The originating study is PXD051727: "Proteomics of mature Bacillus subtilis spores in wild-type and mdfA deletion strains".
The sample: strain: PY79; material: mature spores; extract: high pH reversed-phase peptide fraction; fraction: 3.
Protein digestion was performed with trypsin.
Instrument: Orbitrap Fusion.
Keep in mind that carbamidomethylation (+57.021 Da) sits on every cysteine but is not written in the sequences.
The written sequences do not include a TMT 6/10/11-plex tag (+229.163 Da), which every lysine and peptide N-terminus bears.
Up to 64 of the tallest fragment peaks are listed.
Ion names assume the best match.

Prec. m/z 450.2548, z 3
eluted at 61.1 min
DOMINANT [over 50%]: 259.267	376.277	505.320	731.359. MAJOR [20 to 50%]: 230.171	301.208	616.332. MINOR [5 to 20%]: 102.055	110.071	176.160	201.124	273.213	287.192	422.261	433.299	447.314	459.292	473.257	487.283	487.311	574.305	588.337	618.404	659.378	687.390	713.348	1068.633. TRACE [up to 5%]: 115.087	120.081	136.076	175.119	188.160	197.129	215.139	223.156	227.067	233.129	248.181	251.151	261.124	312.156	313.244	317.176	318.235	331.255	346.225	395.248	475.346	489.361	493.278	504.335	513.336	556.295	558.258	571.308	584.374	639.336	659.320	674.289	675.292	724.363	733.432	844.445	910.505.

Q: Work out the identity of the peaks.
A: 102.055 imm(E) | 230.171 whole tag | 273.213 a1 | 301.208 b1 | 376.277 y1 | 459.292 a2 | 487.283 b2 | 487.311 y2-H2O | 505.320 y2 | 588.337 a3 | 616.332 b3 | 618.404 y3 | 713.348 b4-H2O | 731.359 b4 | 733.432 y4 | 844.445 b5

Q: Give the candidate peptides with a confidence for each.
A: AWEDLEK - confident

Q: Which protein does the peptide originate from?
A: Small ribosomal subunit protein bS1 homolog (ypfD, P38494), residues 91 to 97.

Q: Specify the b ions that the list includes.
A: b1, b2, b3, b4 and b5.

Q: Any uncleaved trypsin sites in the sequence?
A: No missed cleavages.

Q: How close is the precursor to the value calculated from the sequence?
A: Taking 450.2553 as the calculated m/z, the error equals -1.1 ppm.